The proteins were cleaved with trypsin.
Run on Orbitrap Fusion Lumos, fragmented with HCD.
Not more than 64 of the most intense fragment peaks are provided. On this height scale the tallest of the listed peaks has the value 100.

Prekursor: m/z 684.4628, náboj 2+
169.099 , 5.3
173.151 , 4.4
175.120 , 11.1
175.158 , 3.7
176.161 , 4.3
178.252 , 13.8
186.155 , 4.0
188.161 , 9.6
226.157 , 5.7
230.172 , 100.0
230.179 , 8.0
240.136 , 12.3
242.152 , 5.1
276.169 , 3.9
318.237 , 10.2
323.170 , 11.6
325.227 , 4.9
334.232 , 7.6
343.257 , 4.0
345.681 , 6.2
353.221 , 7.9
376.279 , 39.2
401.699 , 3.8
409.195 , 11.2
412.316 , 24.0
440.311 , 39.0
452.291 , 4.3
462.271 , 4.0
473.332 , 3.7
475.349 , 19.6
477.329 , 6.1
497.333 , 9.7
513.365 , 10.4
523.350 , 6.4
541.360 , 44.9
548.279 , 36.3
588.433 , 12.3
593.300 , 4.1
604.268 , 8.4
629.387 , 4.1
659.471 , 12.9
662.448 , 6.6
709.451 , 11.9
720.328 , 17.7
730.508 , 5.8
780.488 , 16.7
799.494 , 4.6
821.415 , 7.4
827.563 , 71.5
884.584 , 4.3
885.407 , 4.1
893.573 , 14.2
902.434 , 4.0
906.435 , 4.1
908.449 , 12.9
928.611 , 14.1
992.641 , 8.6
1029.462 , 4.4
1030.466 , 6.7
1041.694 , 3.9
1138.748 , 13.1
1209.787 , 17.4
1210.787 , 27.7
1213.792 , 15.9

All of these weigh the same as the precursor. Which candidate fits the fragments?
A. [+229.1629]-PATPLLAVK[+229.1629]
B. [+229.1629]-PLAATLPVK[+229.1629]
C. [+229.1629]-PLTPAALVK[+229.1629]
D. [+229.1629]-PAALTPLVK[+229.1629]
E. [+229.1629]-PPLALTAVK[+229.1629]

[+229.1629]-PLTPAALVK[+229.1629], option C. Number of matched b and y ions: 7 for A, 7 for B, 14 for C, 7 for D and 5 for E.

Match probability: 99%
Peak annotations:
* 169.10 = internal PA
* 230.17 = intact tag
* 240.14 = internal PAA
* 353.22 = internal PAAL
* 376.28 = y1
* 412.32 = a2
* 440.31 = b2
* 452.29 = internal PAALV
* 475.35 = y2
* 513.37 = a3
* 523.35 = b3-H2O
* 541.36 = b3
* 588.43 = y3
* 659.47 = y4
* 709.45 = b5
* 730.51 = y5
* 780.49 = b6
* 827.56 = y6
* 893.57 = b7
* 928.61 = y7
* 992.64 = b8
* 1041.69 = y8